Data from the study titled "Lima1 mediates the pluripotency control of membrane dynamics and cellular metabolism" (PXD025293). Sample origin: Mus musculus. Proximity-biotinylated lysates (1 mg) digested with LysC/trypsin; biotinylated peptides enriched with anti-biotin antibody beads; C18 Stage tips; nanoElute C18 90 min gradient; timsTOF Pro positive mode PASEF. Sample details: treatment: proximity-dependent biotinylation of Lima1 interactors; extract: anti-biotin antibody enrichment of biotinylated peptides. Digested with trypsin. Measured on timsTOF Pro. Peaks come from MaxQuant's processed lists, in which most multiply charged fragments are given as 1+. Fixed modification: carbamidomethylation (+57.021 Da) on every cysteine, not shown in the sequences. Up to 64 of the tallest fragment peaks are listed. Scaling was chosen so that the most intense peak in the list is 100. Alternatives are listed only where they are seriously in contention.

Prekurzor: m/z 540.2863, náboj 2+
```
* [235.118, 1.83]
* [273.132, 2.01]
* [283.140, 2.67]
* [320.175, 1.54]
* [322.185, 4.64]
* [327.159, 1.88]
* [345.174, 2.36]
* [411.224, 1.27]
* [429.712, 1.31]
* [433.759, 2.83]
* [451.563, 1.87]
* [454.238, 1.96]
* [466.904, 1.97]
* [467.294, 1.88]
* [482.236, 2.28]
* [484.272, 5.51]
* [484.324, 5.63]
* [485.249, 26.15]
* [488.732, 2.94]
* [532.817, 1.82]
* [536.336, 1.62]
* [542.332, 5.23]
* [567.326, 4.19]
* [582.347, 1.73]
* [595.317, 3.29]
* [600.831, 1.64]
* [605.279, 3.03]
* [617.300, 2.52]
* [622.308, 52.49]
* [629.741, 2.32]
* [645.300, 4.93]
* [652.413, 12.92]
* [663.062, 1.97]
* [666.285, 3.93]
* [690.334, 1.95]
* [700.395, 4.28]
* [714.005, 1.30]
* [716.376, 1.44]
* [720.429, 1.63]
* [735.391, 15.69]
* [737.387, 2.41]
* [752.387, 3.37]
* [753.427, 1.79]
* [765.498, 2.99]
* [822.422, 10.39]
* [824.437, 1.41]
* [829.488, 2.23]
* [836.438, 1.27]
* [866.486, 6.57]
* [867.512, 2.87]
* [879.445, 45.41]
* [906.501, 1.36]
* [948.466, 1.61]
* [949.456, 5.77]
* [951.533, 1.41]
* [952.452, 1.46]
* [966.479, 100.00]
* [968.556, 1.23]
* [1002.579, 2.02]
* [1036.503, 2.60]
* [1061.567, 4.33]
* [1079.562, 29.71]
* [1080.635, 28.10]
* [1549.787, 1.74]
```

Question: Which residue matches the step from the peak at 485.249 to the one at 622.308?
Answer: Measured gap 137.059 versus residue mass 137.059: a match to histidine (H).

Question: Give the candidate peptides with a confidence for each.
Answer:
#1 ISGSIHYFR (confidence 99%)

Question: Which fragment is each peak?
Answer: 322.185 y2 | 345.174 b4 | 485.249 y3 | 567.326 a6 | 595.317 b6 | 605.279 y4-NH3 | 622.308 y4 | 735.391 y5 | 822.422 y6 | 879.445 y7 | 948.466 y8-H2O | 949.456 y8-NH3 | 966.479 y8 | 1079.562 parent